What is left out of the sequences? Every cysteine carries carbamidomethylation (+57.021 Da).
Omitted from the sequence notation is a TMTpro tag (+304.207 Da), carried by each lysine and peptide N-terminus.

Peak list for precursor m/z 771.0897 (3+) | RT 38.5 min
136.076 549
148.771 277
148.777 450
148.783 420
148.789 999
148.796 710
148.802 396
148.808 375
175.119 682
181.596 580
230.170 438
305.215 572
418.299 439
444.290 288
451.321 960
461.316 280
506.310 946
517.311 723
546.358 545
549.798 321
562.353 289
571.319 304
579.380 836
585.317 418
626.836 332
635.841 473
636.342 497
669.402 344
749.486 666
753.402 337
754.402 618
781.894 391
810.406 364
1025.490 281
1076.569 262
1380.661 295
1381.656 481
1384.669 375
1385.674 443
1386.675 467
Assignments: imm(Y) 136.076; tag ion 305.215; y1 451.321; b1 461.316; b7++ 549.798; y2-NH3 562.353; y2 579.380; b8++ 585.317; b9-H2O++ 626.836; b9++ 635.841; b9++ iso1 636.342; b3-NH3 669.402; y4 749.486; b11++ 781.894; b12++ 810.406
Call: RPQPEEGATYEGIQK, confident
Modifications: only the fixed ones
Theoretical neutral mass: 2310.2465 Da
Intensity explained: 38%
Bonds covered: 8 of 14
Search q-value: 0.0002
Source protein: Cytosolic 10-formyltetrahydrofolate dehydrogenase (Aldh1l1, Q8R0Y6)
Species: Mus musculus
Order not fixed by the main ion series: P2-G7, Y10-E11

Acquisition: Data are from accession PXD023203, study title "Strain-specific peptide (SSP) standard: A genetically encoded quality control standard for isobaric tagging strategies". The sample was taken from Mus musculus. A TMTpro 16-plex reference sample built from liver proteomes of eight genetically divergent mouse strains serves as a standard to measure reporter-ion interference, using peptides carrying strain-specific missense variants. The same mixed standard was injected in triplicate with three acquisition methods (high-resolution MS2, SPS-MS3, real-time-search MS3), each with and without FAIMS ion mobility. Experimental condition: material: liver; mixed channels: liver from 8 mouse strains (129S1/SvImJ, A/J, C57BL/6J, CAST/EiJ, NOD/ShiLtJ, NZO/HlLtJ, PWK/PhJ, WSB/EiJ). The protease here was trypsin. Instrument and fragmentation method: Orbitrap Eclipse, HCD.